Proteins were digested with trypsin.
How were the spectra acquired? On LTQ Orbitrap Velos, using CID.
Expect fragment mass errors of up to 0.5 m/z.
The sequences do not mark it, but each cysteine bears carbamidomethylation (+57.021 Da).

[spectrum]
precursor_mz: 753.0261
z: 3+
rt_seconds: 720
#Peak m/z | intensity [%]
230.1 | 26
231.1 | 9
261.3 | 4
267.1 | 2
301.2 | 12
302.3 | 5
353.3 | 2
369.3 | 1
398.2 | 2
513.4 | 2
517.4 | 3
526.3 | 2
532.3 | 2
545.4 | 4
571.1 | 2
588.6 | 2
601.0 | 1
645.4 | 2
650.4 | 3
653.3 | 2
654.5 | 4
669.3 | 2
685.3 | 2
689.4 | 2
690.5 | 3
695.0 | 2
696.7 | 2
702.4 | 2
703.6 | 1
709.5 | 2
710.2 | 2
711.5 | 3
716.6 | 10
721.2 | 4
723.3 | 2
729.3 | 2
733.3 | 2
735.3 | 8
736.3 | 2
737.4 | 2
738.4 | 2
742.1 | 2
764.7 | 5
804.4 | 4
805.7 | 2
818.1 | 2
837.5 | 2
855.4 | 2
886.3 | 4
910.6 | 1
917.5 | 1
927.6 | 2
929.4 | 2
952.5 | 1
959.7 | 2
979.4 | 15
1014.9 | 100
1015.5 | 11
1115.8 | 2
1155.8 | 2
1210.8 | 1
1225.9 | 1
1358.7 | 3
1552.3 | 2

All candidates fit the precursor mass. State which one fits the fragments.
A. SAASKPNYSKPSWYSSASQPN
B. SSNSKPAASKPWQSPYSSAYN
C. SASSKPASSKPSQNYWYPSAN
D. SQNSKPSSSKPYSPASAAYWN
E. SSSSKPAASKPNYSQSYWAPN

SSSSKPAASKPNYSQSYWAPN (E).

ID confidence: confident, 99%
Labelled peaks: y2 = 230.1, y3 = 301.2, y5 = 650.4, b8 = 716.6, b16++ = 804.4, b17++ = 886.3, b18++ = 979.4, b19++ = 1014.9